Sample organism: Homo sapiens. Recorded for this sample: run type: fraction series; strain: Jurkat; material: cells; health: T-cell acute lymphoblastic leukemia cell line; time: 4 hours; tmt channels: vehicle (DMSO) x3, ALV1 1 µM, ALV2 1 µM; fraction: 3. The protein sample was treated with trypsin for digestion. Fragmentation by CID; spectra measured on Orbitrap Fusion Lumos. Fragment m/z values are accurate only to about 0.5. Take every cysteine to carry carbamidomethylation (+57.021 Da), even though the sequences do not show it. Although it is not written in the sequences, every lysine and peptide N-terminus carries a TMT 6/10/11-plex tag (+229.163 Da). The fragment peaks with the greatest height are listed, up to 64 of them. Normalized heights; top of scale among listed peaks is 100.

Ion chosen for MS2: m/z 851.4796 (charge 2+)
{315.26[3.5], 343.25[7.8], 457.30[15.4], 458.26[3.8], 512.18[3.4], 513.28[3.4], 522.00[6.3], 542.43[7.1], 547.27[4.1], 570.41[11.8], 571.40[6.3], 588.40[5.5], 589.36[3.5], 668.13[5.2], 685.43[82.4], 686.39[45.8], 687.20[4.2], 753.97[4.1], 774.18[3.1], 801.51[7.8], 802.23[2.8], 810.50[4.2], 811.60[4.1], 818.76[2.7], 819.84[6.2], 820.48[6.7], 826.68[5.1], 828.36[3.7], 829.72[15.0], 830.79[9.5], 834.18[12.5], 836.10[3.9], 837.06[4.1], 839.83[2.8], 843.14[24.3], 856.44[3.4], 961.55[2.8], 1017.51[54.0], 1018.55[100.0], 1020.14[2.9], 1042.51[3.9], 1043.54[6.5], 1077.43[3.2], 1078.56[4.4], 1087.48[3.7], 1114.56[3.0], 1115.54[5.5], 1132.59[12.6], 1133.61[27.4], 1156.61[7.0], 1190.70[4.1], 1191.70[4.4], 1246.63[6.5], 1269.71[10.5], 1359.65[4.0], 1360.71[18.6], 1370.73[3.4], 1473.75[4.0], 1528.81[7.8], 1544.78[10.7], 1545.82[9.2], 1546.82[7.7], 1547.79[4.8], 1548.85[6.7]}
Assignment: LNLN(+0.98)GNWLLTASR [high, 98%]
Mods: deamidation on N4; Chemical formula: C73[13C]4H125N20[15N]O22; Theoretical neutral mass: 1700.9413 Da; Mass error: +2.0 ppm; Share of listed intensity explained: 39%; Protein: pre-mRNA 3' end processing protein WDR33 (WDR33, Q9C0J8); Precursor neutral mass: 1700.945 Da; Order not fixed by the main ion series: G5-N6, L9-R13
Annotation:
343.25 b1
457.30 b2
458.26 b2 iso1
542.43 a3
547.27 y5
570.41 b3
685.43 b4
686.39 b4 iso1
856.44 b6
1017.51 y9
1042.51 b7
1114.56 y10-H2O
1115.54 y10-NH3
1132.59 y10
1359.65 y12